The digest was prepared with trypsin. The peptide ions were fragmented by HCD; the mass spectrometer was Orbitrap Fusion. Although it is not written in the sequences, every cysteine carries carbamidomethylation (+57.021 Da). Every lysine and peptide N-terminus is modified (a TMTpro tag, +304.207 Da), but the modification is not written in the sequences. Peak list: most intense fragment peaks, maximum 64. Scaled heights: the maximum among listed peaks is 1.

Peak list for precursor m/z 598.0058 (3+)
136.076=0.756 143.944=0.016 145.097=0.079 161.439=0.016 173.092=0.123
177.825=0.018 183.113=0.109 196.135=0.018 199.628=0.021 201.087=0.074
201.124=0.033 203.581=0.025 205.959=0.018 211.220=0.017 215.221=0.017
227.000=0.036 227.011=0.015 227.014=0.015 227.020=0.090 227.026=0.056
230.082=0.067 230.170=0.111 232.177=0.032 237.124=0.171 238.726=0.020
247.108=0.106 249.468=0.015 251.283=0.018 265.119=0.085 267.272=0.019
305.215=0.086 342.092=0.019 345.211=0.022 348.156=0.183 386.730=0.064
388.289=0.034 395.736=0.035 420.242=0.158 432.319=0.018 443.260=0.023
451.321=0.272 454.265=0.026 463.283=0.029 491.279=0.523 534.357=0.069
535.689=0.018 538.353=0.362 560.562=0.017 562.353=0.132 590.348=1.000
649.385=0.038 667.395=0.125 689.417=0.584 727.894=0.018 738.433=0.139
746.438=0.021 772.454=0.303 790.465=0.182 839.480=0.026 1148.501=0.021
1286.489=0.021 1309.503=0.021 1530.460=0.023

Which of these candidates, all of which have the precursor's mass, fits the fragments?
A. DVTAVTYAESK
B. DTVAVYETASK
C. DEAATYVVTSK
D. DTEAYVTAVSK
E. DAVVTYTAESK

Best fit: E
b and y ions matched: 6 for A, 5 for B, 3 for C, 3 for D and 10 for E.

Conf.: confident, 99%
Annotation:
590.348  b3
136.076  immonium Y
689.417  b4
491.279  b2
538.353  y2
772.454  b5-H2O
451.321  y1
790.465  b5
237.124  internal TY-CO
420.242  b1
738.433  y4
562.353  a3
667.395  y3
173.092  internal TA
183.113  internal VT-H2O
247.108  internal TY-H2O
305.215  tag ion
265.119  internal TY
145.097  internal TA-CO
201.087  internal AE
649.385  y3-H2O
201.124  internal VT
463.283  a2
839.480  y5